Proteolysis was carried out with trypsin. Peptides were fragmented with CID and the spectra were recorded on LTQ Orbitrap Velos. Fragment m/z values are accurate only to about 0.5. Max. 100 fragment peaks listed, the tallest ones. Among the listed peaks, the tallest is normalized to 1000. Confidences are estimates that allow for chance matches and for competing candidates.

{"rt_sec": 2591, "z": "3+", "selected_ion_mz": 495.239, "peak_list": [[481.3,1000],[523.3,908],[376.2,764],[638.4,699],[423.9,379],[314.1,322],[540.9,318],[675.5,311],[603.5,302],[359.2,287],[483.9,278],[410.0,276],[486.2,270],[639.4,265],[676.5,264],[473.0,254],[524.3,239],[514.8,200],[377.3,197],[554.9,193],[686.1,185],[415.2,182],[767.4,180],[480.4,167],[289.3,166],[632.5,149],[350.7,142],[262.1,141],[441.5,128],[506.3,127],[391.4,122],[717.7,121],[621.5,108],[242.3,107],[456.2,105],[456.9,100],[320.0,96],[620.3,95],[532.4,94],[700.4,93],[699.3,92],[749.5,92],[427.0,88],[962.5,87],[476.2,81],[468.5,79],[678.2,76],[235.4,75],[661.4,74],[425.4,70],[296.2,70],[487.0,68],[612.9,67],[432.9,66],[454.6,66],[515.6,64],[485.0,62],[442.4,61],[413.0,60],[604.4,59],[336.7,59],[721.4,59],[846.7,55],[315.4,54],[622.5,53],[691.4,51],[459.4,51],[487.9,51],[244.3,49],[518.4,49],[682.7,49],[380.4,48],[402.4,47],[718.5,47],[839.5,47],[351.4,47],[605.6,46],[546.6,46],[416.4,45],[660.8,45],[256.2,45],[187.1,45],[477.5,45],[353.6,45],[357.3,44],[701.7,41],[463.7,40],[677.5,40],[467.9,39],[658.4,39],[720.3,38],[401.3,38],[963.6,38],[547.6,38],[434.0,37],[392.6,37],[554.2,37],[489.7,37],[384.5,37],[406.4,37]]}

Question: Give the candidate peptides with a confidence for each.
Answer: LKDVFNEDFSNR, probability 99%

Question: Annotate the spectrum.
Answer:
mz,ion
481.3,b8++
523.3,y4+
376.2,y3+
638.4,y5+
423.9,b7++
603.5,b5+
359.2,y3-NH3+ or b6++
639.4,y5+ iso1
524.3,y4+ iso1
514.8,y8++
377.3,y3+ iso1
554.9,b9++
686.1,y11++
767.4,y6+
289.3,y2+
441.5,y7++
242.3,b2+
456.2,b4+
320.0,y5++
620.3,y5-H2O+
604.4,b5+ iso1
357.3,b3+

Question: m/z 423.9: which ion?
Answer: m/z 423.9, ion b7++, the first 7 residues (LKDVFNE), charge 2+.

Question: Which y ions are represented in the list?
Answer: y2, y3, y4, y5, y6, y7, y8 and y11.